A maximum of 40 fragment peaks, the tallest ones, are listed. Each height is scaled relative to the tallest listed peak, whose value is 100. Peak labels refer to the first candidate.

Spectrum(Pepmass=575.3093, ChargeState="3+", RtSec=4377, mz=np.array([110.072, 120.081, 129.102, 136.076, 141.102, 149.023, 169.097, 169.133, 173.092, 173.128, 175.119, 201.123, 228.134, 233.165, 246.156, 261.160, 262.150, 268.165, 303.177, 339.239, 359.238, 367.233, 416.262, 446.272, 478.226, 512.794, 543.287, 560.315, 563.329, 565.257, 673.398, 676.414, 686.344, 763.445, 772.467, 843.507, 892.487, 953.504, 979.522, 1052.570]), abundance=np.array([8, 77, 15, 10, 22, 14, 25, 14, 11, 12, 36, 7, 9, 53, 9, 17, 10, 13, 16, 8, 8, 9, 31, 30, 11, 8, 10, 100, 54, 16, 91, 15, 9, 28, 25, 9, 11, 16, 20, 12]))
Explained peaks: y1 = 175.119; y2 = 303.177; y3 = 416.262; y4 = 563.329; y5 = 676.414; y6 = 763.445; y7 = 892.487; y8 = 979.522; b2 = 261.160; a2 = 233.165; immonium F = 120.081
Match: FLNQK[+114.0429]SESLFLQR
ID confidence: very high
Modifications: a diglycine remnant of ubiquitin on K5
Formula: C77H122N22O23
Bonds covered: 9 of 12
Protein match: Ribosome biogenesis protein RLP24 (A0A0F7SGX5)
Residues: 31-43
Organism: Phaffia rhodozyma
Residues whose order the peaks leave open: F1-L2, N3-K5

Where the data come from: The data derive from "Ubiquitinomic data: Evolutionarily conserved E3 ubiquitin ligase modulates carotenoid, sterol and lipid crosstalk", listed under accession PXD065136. Organism(s): Phaffia rhodozyma. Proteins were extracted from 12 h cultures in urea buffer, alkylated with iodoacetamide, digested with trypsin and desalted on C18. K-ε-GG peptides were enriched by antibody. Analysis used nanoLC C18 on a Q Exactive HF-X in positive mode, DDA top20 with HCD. Experimental condition: strain: CBS 6938; genotype: wild type; material: cells; time: 12 h culture; extract: K-ε-GG ubiquitin remnant peptide enrichment. Proteolysis was carried out with trypsin. Instrument and fragmentation method: Q Exactive HF-X, HCD.